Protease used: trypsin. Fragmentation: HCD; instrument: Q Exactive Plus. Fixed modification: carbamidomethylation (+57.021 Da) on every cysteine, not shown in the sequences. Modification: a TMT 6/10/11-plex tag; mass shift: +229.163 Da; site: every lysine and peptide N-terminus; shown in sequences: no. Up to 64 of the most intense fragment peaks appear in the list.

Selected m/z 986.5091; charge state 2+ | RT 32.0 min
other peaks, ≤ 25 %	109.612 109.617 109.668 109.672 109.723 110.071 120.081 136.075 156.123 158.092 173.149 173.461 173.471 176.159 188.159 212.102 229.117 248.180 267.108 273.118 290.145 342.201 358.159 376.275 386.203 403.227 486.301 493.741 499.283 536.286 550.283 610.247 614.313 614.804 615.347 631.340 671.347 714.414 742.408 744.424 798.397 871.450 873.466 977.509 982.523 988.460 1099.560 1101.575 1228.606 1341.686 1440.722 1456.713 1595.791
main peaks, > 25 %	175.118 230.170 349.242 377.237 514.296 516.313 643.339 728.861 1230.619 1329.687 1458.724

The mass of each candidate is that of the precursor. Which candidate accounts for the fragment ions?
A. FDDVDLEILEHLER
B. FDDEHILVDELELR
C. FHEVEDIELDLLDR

The answer is C. How many b and y ions does each candidate match? 4 for A, 7 for B and 26 for C.

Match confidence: 99%
Assigned peaks:
y4+	516.31
intact tag	230.17
y1+	175.12
b1+	377.24
b3+	643.34
b2+	514.30
y11+	1329.69
y10+	1230.62
a1+	349.24
y12+	1458.72
b10++	728.86
b4+	742.41
b10+	1456.71
y6+	744.42
y9+	1101.58
b5+	871.45
b8++	614.80
b8+	1228.61
b7+	1099.56
precursor-H2O++	977.51
y13+	1595.79
a2+	486.30
y7+	873.47
imm H	110.07
y13++	798.40
internal HE	267.11
y5+	631.34
a3+	615.35
y2-NH3+	273.12
internal EV	229.12
y2+	290.15
b7++	550.28
b9+	1341.69
a4+	714.41
y12-H2O+	1440.72
y5-NH3+	614.31
y3+	403.23
y1-NH3+	158.09
imm F	120.08
y4-NH3+	499.28
y3-NH3+	386.20
internal LDL	342.20
b9++	671.35
internal EVE	358.16